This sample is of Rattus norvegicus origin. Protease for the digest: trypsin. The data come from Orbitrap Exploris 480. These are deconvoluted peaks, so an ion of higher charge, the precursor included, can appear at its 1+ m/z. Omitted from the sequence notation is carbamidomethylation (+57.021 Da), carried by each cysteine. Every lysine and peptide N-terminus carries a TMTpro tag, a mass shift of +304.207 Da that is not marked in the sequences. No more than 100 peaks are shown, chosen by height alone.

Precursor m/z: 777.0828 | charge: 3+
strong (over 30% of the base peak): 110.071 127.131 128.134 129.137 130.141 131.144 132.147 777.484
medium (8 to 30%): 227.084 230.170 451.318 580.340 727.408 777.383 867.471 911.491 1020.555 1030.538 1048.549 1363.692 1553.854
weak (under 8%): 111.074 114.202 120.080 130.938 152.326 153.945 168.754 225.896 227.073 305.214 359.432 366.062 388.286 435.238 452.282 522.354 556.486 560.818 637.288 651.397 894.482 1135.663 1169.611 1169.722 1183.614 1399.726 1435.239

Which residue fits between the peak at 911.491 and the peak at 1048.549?
The spacing of 137.058 matches histidine (H), whose residue mass is 137.059.

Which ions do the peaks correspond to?
451.32 y1, 522.35 y2, 651.40 y3, 867.47 y5, 452.28 b1, 580.34 b2, 727.41 b3, 911.49 b5, 1048.55 b6, 1363.69 b9, 1030.54 b6-H2O, 1020.56 a6, 637.29 int(PSHVTD), 110.07 Imm-H, 120.08 Imm-F, 305.21 whole tag, 127.13 tag reporter, 128.13 tag reporter, 129.14 tag reporter, 130.14 tag reporter, 131.14 tag reporter, 132.15 tag reporter, 111.07 Imm-H isotope

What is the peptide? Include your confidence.
1. FQFPSHVTDVSEEAK (99%)

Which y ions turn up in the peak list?
y1, y2, y3 and y5.

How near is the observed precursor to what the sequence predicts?
The calculated m/z equals 777.0822; accordingly, the error equals +0.8 ppm.